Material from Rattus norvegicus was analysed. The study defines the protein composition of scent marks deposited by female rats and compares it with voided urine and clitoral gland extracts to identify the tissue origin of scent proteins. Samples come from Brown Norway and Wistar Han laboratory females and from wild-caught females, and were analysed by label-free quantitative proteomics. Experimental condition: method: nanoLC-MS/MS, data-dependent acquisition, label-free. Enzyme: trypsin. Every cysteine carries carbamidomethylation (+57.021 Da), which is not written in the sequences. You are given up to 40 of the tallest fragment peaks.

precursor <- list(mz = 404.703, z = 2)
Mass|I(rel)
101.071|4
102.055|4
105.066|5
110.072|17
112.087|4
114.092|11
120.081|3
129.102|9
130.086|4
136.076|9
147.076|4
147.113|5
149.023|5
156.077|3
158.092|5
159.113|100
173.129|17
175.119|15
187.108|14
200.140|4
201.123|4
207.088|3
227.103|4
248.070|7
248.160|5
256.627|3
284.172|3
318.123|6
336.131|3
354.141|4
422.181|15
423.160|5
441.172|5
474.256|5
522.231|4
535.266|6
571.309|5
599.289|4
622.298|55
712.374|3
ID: SVSISCR (prob. 0.75); or SVSLSCR (prob. 0.20)
Neutral mass: 807.391 Da
Peaks accounted for (best match): 175.119 = y1, 422.181 = y3, 535.266 = y4, 622.298 = y5, 187.108 = b2, 474.256 = b5, 158.092 = y1-NH3, 318.123 = y2-NH3, 159.113 = a2, 173.129 = internal SI-CO, 201.123 = internal SI, 248.070 = internal SC, 112.087 = immonium R-NH3